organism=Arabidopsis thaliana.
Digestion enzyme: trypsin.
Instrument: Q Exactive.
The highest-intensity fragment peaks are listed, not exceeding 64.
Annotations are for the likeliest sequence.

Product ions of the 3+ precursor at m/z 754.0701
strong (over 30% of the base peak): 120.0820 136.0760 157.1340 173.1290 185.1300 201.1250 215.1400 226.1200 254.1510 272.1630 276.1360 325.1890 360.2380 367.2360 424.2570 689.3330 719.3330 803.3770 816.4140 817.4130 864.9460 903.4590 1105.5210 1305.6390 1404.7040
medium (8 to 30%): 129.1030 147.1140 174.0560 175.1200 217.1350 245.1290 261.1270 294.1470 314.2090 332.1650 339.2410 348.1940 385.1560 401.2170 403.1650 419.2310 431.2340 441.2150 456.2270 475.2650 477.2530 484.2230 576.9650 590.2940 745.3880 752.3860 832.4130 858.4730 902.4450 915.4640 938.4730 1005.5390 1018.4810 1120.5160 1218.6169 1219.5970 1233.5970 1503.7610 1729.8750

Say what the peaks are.
120.0820 is Imm-F | 157.1340 is a2 | 173.1290 is IS-CO internal | 175.1200 is y1 | 185.1300 is b2 | 201.1250 is IS internal | 217.1350 is FP-CO internal | 226.1200 is PQ internal | 245.1290 is FP internal | 254.1510 is b3-H2O | 272.1630 is b3 | 314.2090 is ISL internal | 325.1890 is PQV internal | 348.1940 is SLF internal | 360.2380 is y3 | 367.2360 is b4-H2O | 424.2570 is PQVV internal | 475.2650 is y4 | 590.2940 is y5 | 719.3330 is y6 | 752.3860 is y14^2 | 816.4140 is y15^2 | 832.4130 is y7 | 864.9460 is y16^2 | 903.4590 is y8 | 938.4730 is y17^2 | 1018.4810 is y9 | 1105.5210 is y10 | 1218.6169 is y11 | 1305.6390 is y12 | 1404.7040 is y13 | 1503.7610 is y14

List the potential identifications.
AISLFPQVVSLSDAIEDDGKR [almost certain, 99%]

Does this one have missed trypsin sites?
Yes: after K20 (1 in all).

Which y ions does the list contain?
y1, y3, y4, y5, y6, y7, y8, y9, y10, y11, y12, y13, y14, y15, y16 and y17.